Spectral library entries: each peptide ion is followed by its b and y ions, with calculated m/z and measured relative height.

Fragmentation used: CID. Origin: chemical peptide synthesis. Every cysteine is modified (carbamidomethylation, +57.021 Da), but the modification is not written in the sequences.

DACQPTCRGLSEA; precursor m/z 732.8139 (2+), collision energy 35
- m/z=306.1296 I=9 assignment=y3
- m/z=347.1020 I=17 assignment=b3
- m/z=475.1606 I=13 assignment=b4
- m/z=476.2351 I=4 assignment=y5
- m/z=495.2000 I=1 assignment=b8(2+)
- m/z=523.7108 I=2 assignment=b9(2+)
- m/z=559.7666 I=4 assignment=y10(2+)
- m/z=572.2133 I=2 assignment=b5
- m/z=580.2528 I=16 assignment=b10(2+)
- m/z=623.7688 I=22 assignment=b11(2+)
- m/z=632.3362 I=7 assignment=y6
- m/z=639.7819 I=31 assignment=y11(2+)
- m/z=673.2610 I=4 assignment=b6
- m/z=675.3005 I=5 assignment=y12(2+)
- m/z=688.2901 I=38 assignment=b12(2+)
- m/z=792.3669 I=6 assignment=y7
- m/z=833.2916 I=3 assignment=b7
- m/z=893.4146 I=3 assignment=y8
- m/z=989.3928 I=8 assignment=b8
- m/z=990.4673 I=100 assignment=y9
- m/z=1046.4142 I=3 assignment=b9
- m/z=1118.5259 I=13 assignment=y10
- m/z=1159.4983 I=46 assignment=b10
- m/z=1246.5303 I=13 assignment=b11

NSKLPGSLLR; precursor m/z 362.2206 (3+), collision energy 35
- m/z=175.1190 I=13 assignment=y1
- m/z=201.1472 I=27 assignment=y3(2+)
- m/z=202.0822 I=13 assignment=b2
- m/z=244.6632 I=20 assignment=y4(2+)
- m/z=288.2030 I=60 assignment=y2
- m/z=299.1714 I=13 assignment=b6(2+)
- m/z=321.7003 I=47 assignment=y6(2+)
- m/z=330.1772 I=13 assignment=b3
- m/z=342.6874 I=53 assignment=b7(2+)
- m/z=378.2423 I=13 assignment=y7(2+)
- m/z=399.2294 I=7 assignment=b8(2+)
- m/z=401.2871 I=33 assignment=y3
- m/z=442.2898 I=100 assignment=y8(2+)
- m/z=443.2613 I=27 assignment=b4
- m/z=485.8058 I=60 assignment=y9(2+)
- m/z=488.3191 I=27 assignment=y4
- m/z=545.3406 I=20 assignment=y5
- m/z=642.3933 I=7 assignment=y6

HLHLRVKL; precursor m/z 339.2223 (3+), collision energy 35
- m/z=132.1019 I=20 assignment=y1
- m/z=194.6082 I=9 assignment=b3(2+)
- m/z=251.1503 I=78 assignment=b2
- m/z=258.1868 I=2 assignment=y4(2+)
- m/z=260.1969 I=3 assignment=y2
- m/z=314.7289 I=8 assignment=y5(2+)
- m/z=329.2008 I=19 assignment=b5(2+)
- m/z=359.2653 I=2 assignment=y3
- m/z=378.7350 I=19 assignment=b6(2+)
- m/z=383.2583 I=91 assignment=y6(2+)
- m/z=388.2092 I=56 assignment=b3
- m/z=439.8004 I=100 assignment=y7(2+)
- m/z=442.7825 I=78 assignment=b7(2+)
- m/z=501.2932 I=2 assignment=b4
- m/z=515.3664 I=10 assignment=y4
- m/z=628.4504 I=11 assignment=y5
- m/z=657.3943 I=2 assignment=b5
- m/z=765.5094 I=1 assignment=y6

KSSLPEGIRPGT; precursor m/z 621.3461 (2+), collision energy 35
- m/z=216.1343 I=4 assignment=b2
- m/z=274.1397 I=4 assignment=y3
- m/z=413.7245 I=4 assignment=y8(2+)
- m/z=416.2504 I=10 assignment=b4
- m/z=430.2408 I=6 assignment=y4
- m/z=470.2665 I=2 assignment=y9(2+)
- m/z=484.7798 I=4 assignment=b9(2+)
- m/z=543.3250 I=2 assignment=y5
- m/z=561.8170 I=6 assignment=b11(2+)
- m/z=600.3464 I=18 assignment=y6
- m/z=642.3457 I=4 assignment=b6
- m/z=729.3890 I=4 assignment=y7
- m/z=812.4512 I=4 assignment=b8
- m/z=826.4418 I=100 assignment=y8
- m/z=939.5258 I=6 assignment=y9
- m/z=968.5524 I=7 assignment=b9
- m/z=1026.5579 I=12 assignment=y10
- m/z=1113.5898 I=22 assignment=y11

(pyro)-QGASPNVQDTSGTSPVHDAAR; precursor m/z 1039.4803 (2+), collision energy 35
- m/z=317.1932 I=10 assignment=y3
- m/z=327.1299 I=3 assignment=b4
- m/z=424.1827 I=2 assignment=b5
- m/z=432.2201 I=12 assignment=y4
- m/z=538.2256 I=15 assignment=b6
- m/z=569.2791 I=30 assignment=y5
- m/z=599.7942 I=2 assignment=y12(2+)
- m/z=637.2940 I=72 assignment=b7
- m/z=657.3077 I=1 assignment=y13(2+)
- m/z=668.3475 I=3 assignment=y6
- m/z=721.3369 I=3 assignment=y14(2+)
- m/z=765.3526 I=77 assignment=b8
- m/z=770.8712 I=8 assignment=y15(2+)
- m/z=823.8739 I=1 assignment=b17(2+)
- m/z=827.8926 I=2 assignment=y16(2+)
- m/z=852.4323 I=40 assignment=y8
- m/z=876.4190 I=91 assignment=y17(2+)
- m/z=880.3795 I=5 assignment=b9
- m/z=881.3874 I=3 assignment=b18(2+)
- m/z=916.9059 I=2 assignment=b19(2+)
- m/z=919.9350 I=22 assignment=y18(2+)
- m/z=952.4245 I=3 assignment=b20(2+)
- m/z=953.4799 I=17 assignment=y9
- m/z=955.4536 I=5 assignment=y19(2+)
- m/z=981.4272 I=11 assignment=b10
- m/z=983.9643 I=1 assignment=y20(2+)
- m/z=1010.5014 I=47 assignment=y10
- m/z=1068.4592 I=2 assignment=b11
- m/z=1097.5334 I=39 assignment=y11
- m/z=1125.4807 I=1 assignment=b12
- m/z=1198.5811 I=100 assignment=y12
- m/z=1226.5284 I=2 assignment=b13
- m/z=1313.5604 I=54 assignment=b14
- m/z=1441.6666 I=48 assignment=y14
- m/z=1540.7350 I=10 assignment=y15
- m/z=1646.7405 I=9 assignment=b17
- m/z=1654.7780 I=2 assignment=y16
- m/z=1751.8307 I=2 assignment=y17
- m/z=1761.7675 I=14 assignment=b18
- m/z=1832.8046 I=2 assignment=b19
- m/z=1903.8417 I=8 assignment=b20

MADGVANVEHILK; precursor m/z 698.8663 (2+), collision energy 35
- m/z=260.1969 I=6 assignment=y2
- m/z=318.1118 I=6 assignment=b3
- m/z=373.2809 I=5 assignment=y3
- m/z=375.1333 I=4 assignment=b4
- m/z=462.2691 I=3 assignment=y8(2+)
- m/z=474.2017 I=11 assignment=b5
- m/z=510.3398 I=16 assignment=y4
- m/z=511.8033 I=4 assignment=y9(2+)
- m/z=512.7295 I=2 assignment=b10(2+)
- m/z=540.3140 I=26 assignment=y10(2+)
- m/z=545.2388 I=5 assignment=b6
- m/z=569.2715 I=3 assignment=b11(2+)
- m/z=597.8275 I=31 assignment=y11(2+)
- m/z=625.8135 I=1 assignment=b12(2+)
- m/z=633.3461 I=11 assignment=y12(2+)
- m/z=639.3824 I=23 assignment=y5
- m/z=659.2817 I=3 assignment=b7
- m/z=738.4509 I=11 assignment=y6
- m/z=758.3502 I=6 assignment=b8
- m/z=852.4938 I=34 assignment=y7
- m/z=887.3928 I=5 assignment=b9
- m/z=923.5309 I=100 assignment=y8
- m/z=1022.5993 I=6 assignment=y9
- m/z=1024.4517 I=7 assignment=b10
- m/z=1079.6207 I=10 assignment=y10
- m/z=1137.5358 I=13 assignment=b11
- m/z=1194.6477 I=7 assignment=y11
- m/z=1250.6198 I=17 assignment=b12
- m/z=1265.6848 I=2 assignment=y12

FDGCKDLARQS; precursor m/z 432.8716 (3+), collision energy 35
- m/z=195.6084 I=1 assignment=y3(2+)
- m/z=231.1270 I=3 assignment=y4(2+)
- m/z=263.1026 I=17 assignment=b2
- m/z=287.6690 I=1 assignment=y5(2+)
- m/z=320.1241 I=2 assignment=b3
- m/z=362.1420 I=3 assignment=b6(2+)
- m/z=390.2096 I=28 assignment=y3
- m/z=409.2299 I=3 assignment=y7(2+)
- m/z=418.6840 I=6 assignment=b7(2+)
- m/z=454.2025 I=7 assignment=b8(2+)
- m/z=461.2467 I=19 assignment=y4
- m/z=480.1548 I=2 assignment=b4
- m/z=489.2453 I=3 assignment=y8(2+)
- m/z=517.7560 I=100 assignment=y9(2+)
- m/z=574.3307 I=4 assignment=y5
- m/z=575.2695 I=25 assignment=y10(2+)
- m/z=608.2497 I=1 assignment=b5
- m/z=689.3577 I=2 assignment=y6
- m/z=723.2767 I=2 assignment=b6
- m/z=836.3607 I=2 assignment=b7

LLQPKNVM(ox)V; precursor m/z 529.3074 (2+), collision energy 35
- m/z=227.1754 I=16 assignment=b2
- m/z=265.1216 I=7 assignment=y2
- m/z=355.2340 I=46 assignment=b3
- m/z=364.1901 I=2 assignment=y3
- m/z=397.2502 I=3 assignment=b7(2+)
- m/z=416.2233 I=29 assignment=y7(2+)
- m/z=452.2867 I=3 assignment=b4
- m/z=470.7679 I=80 assignment=b8(2+)
- m/z=472.7653 I=8 assignment=y8(2+)
- m/z=478.2330 I=4 assignment=y4
- m/z=606.3279 I=2 assignment=y5
- m/z=694.4246 I=1 assignment=b6
- m/z=703.3807 I=100 assignment=y6
- m/z=793.4930 I=9 assignment=b7
- m/z=831.4393 I=18 assignment=y7
- m/z=940.5284 I=4 assignment=b8

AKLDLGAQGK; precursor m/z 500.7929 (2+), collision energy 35
- m/z=200.1394 I=20 assignment=b2
- m/z=204.1343 I=6 assignment=y2
- m/z=313.2234 I=9 assignment=b3
- m/z=332.1928 I=2 assignment=y3
- m/z=399.2294 I=4 assignment=b8(2+)
- m/z=403.2299 I=3 assignment=y4
- m/z=428.2504 I=19 assignment=b4
- m/z=460.2514 I=25 assignment=y5
- m/z=465.2744 I=21 assignment=y9(2+)
- m/z=541.3344 I=11 assignment=b5
- m/z=573.3355 I=30 assignment=y6
- m/z=598.3559 I=2 assignment=b6
- m/z=669.3930 I=4 assignment=b7
- m/z=688.3624 I=44 assignment=y7
- m/z=797.4516 I=10 assignment=b8
- m/z=801.4465 I=100 assignment=y8
- m/z=854.4730 I=4 assignment=b9

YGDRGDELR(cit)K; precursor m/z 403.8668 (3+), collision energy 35
- m/z=147.1128 I=20 assignment=y1
- m/z=221.0921 I=6 assignment=b2
- m/z=246.6137 I=1 assignment=b4(2+)
- m/z=304.1979 I=4 assignment=y2
- m/z=332.6379 I=11 assignment=b6(2+)
- m/z=397.1592 I=2 assignment=b7(2+)
- m/z=417.2820 I=8 assignment=y3
- m/z=437.7407 I=3 assignment=y7(2+)
- m/z=453.7012 I=3 assignment=b8(2+)
- m/z=495.2542 I=34 assignment=y8(2+)
- m/z=523.7649 I=100 assignment=y9(2+)
- m/z=532.2438 I=2 assignment=b9(2+)
- m/z=546.3246 I=7 assignment=y4
- m/z=664.2686 I=2 assignment=b6
- m/z=793.3111 I=3 assignment=b7
- m/z=906.3952 I=15 assignment=b8